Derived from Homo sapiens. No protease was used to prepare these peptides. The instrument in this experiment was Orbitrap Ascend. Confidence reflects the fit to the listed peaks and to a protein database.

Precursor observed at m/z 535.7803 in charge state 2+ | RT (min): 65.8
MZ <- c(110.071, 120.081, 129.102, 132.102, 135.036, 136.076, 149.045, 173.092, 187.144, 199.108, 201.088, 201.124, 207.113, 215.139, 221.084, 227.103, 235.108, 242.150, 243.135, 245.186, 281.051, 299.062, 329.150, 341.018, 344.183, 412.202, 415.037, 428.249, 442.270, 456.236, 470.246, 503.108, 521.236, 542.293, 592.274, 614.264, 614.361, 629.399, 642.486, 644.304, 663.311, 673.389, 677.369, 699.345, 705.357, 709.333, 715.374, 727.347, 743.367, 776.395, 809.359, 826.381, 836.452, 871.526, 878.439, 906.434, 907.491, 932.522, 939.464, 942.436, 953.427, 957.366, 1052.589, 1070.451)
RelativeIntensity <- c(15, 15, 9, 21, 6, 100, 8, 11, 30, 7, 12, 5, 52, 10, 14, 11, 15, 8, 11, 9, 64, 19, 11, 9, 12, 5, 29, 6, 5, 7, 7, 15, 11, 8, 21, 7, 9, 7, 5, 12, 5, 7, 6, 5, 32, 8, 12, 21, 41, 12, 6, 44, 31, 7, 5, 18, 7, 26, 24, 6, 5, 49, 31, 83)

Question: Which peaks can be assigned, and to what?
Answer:
mz,ion
132.102,y1
136.076,Y immonium
207.113,a2
235.108,b2
245.186,y2
428.249,DKAI internal
521.236,YNDK internal
673.389,y6
826.381,b7
836.452,y7
907.491,y8
939.464,b8

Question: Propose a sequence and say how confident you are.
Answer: YAYNDKAIL
Confidence: 99%

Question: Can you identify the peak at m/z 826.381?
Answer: m/z 826.381 is b7: the first 7 residues (YAYNDKA), charge 1+.